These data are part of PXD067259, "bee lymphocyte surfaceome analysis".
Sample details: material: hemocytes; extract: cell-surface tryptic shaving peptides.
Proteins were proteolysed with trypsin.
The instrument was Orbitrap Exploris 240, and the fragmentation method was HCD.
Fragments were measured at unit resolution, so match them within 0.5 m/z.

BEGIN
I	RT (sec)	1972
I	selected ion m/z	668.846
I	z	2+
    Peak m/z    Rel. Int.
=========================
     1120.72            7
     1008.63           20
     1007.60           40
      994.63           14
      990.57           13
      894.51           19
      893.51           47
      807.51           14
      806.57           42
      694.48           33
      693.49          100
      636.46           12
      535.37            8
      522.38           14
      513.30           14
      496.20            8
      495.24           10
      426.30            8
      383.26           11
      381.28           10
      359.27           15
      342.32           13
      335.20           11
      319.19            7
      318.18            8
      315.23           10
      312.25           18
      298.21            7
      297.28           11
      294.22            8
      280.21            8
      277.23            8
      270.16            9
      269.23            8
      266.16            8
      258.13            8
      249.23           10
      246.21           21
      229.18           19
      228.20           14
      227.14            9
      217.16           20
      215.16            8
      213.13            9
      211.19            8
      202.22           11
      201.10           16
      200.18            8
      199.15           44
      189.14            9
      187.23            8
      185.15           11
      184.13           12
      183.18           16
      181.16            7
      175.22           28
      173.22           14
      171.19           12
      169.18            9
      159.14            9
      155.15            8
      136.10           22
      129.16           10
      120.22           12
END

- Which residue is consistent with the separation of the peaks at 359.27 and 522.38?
  The two peaks differ by 163.11; this matches tyrosine (Y), residue mass 163.06.

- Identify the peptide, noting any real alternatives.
  ESLNSLGNYLAR
Match confidence: 99%
Other contenders: -

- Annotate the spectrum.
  {"136.10": "Imm-Y", "175.22": "y1", "189.14": "a2", "199.15": "b2-H2O", "217.16": "b2", "228.20": "y2-H2O", "229.18": "y2-NH3", "246.21": "y2", "312.25": "b3-H2O", "342.32": "y3-NH3", "359.27": "y3", "426.30": "b4-H2O", "513.30": "b5-H2O", "522.38": "y4", "636.46": "y5", "693.49": "y6", "694.48": "y6 iso1", "806.57": "y7", "807.51": "y7 iso1", "893.51": "y8", "894.51": "y8 iso1", "990.57": "y9-NH3", "1007.60": "y9", "1008.63": "y9 iso1", "1120.72": "y10"}

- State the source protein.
  Procollagen-lysine,2-oxoglutarate 5-dioxygenase 3 isoform X3 (LOC100578909, A0A7M7IH56), residues 257 to 268.

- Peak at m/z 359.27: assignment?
  That's y3 at m/z 359.27, in other words the last 3 residues (LAR), charge 1+.

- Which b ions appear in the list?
  b2.

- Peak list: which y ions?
  y1, y2, y3, y4, y5, y6, y7, y8, y9 and y10.